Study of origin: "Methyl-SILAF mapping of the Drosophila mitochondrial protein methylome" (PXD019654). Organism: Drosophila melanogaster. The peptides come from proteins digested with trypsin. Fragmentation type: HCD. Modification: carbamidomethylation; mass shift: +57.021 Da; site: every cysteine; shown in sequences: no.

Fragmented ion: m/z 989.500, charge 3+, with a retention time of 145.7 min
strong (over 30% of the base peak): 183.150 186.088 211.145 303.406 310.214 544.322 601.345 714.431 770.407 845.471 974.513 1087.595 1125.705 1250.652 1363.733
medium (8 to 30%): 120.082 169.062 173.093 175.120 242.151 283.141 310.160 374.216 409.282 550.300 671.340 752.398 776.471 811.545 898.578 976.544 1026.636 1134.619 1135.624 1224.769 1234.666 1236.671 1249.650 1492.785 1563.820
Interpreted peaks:
- y1 +R, 175.12
- y4 +GAA, 374.22
- y6 +GL, 544.32
- y7 +G, 601.35
- y8 +I, 714.43
- y9 +M, 845.47
- y10 +E, 974.51
- y11 +I, 1087.60
- y12 +F, 1234.67
- b3 +AVA, 242.15
- b7, 671.34
- b8 +V, 770.41
- b8-H2O, 752.40
- int(AT), 173.09
- F immonium, 120.08
Possible peptides:
* AVATEAQVPFLSMNGSEFIEMIGGLGAAR | 90%
Modified residues: none
Chemical formula: C130H208N34O41S2
Share of listed intensity explained: 45%
Organism: Drosophila melanogaster
Residues the ladder does not order: A1-A3, T4-Q7, P9-E17, G24-L25, G26-A28